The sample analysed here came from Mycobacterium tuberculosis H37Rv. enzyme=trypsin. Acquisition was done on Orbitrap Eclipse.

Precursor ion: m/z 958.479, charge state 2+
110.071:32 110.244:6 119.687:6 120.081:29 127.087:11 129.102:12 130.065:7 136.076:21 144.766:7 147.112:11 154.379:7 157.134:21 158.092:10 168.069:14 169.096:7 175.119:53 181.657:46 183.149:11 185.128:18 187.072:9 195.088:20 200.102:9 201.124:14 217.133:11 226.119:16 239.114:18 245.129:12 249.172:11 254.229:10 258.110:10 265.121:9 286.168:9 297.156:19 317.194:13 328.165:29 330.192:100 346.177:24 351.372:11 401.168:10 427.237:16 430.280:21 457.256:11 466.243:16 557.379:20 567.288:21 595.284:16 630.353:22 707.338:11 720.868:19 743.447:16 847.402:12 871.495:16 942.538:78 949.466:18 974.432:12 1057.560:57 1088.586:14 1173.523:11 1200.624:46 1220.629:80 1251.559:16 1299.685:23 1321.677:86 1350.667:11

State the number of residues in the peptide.
Residues: 18.

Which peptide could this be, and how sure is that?
- ALSEGHTYDAQIAELAAR (0.99)

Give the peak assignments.
110.07 = H immonium | 136.08 = Y immonium | 157.13 = a2 | 158.09 = y1-NH3 | 175.12 = y1 | 185.13 = b2 | 187.07 = internal EG | 195.09 = internal GH | 200.10 = internal AQ | 201.12 = internal LS | 239.11 = internal HT | 265.12 = internal TY | 317.19 = y3 | 430.28 = y4 | 567.29 = a6 | 595.28 = b6 | 630.35 = y6 | 720.87 = y13-H2O^2+ | 743.45 = y7 | 871.50 = y8 | 942.54 = y9 | 949.47 = prec-H2O^2+ | 974.43 = b9 | 1057.56 = y10 | 1173.52 = b11 | 1220.63 = y11 | 1321.68 = y12

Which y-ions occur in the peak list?
y1, y3, y4, y6, y7, y8, y9, y10, y11 and y12.

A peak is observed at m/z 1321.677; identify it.
mz=1321.677; ion=y12; description=the last 12 residues (TYDAQIAELAAR), charge 1+

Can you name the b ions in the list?
b2, b6, b9 and b11.

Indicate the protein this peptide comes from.
Transaldolase (tal, P9WG33), residues 55 to 72.